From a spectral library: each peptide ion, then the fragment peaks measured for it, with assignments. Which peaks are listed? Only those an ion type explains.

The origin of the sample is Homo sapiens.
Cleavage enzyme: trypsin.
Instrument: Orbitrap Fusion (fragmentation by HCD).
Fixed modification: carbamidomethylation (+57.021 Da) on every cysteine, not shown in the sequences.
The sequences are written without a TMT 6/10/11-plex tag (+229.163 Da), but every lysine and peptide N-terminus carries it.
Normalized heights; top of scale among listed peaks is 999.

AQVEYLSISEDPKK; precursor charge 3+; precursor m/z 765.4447
136.075	125	imm(Y)
201.123	20	LS internal
230.169	572	intact tag
273.211	64	a1+
301.206	129	b1+
376.274	215	y1+
401.270	27	a2+
415.795	999	y3++
429.264	190	b2+
455.317	48	PK internal
500.339	50	a3+
528.333	123	b3+
581.346	29	y6++
629.381	35	y7-NH3++
657.375	264	b4+
681.406	35	y8++
759.442	25	precursor-H2O+++
792.443	41	a5+
820.438	220	b5+
830.586	267	y3+
933.521	153	b6+
1002.545	65	b7-H2O+
1020.554	124	b7+
1115.632	42	b8-H2O+
1116.618	35	b8-NH3+
1161.684	83	y6+
1274.767	26	y7+
1361.798	44	y8+
1446.738	24	b11-H2O+
1447.743	28	b11-H2O+ iso1
1464.739	203	b11+
Match confidence: 99%

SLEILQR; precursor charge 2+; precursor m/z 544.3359
158.092	197	y1-NH3+
175.118	830	y1+
230.170	999	intact tag
286.150	115	y2-NH3+
317.202	108	b1+
430.287	99	b2+
529.349	113	y4+
531.331	59	a3+
559.328	487	b3+
658.382	48	y5+
672.410	313	b4+
771.471	55	y6+
785.501	126	b5+
Match confidence: 98%

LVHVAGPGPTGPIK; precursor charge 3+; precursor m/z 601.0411
155.081	246	GP internal
171.112	166	VA internal
181.097	42	PT-H2O internal
199.107	87	PT internal
212.103	76	GPG internal
230.170	513	intact tag
237.136	43	VH internal
238.118	97	GPT-H2O internal
256.129	48	GPT internal
290.194	751	b3++
293.709	157	y3++
315.258	102	a1+
339.727	215	b4++
343.252	272	b1+
363.736	39	y5-H2O++
375.247	129	b5++
376.274	686	y1+
403.758	215	b6++
414.327	64	a2+
421.268	51	y6++
442.321	766	b2+
471.785	159	b8-H2O++
480.797	146	b8++
489.358	142	y2+
498.309	83	y8++
551.390	163	a3+
579.380	999	b3+
586.413	596	y3+
643.432	643	y4+
650.454	91	a4+
678.450	266	b4+
744.479	280	y5+
749.487	220	b5+
806.513	179	b6+
841.533	214	y6+
898.554	201	y7+
960.576	56	b8+
1052.623	48	y9+
Match confidence: 99%

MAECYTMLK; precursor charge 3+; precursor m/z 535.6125
133.043	158	imm(C(cam))
136.075	655	imm(Y)
230.169	999	intact tag
361.211	93	b1+
376.275	725	y1+
432.242	126	b2+
472.324	64	y2-NH3+
489.359	360	y2+
561.287	287	b3+
620.400	122	y3+
693.329	85	a4+
721.311	202	b4+
Match confidence: 99%

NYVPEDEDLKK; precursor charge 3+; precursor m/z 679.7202
136.075	134	imm(Y)
230.170	999	intact tag
316.217	105	a1+
344.212	426	b1+
367.269	67	y2++
376.274	267	y1+
423.812	561	y3++
479.280	282	a2+
481.327	81	y4++
507.275	832	b2+
545.847	308	y5++
578.342	191	a3+
603.366	53	y6++
606.343	735	b3+
674.045	81	precursor-NH3+++
716.406	672	y8++
733.539	52	y2+
765.941	111	y9++
846.622	81	y3+
947.466	141	b6+
1090.682	54	y5+
1191.529	159	b8+
1205.705	50	y6+
1431.813	362	y8+
Match confidence: 99%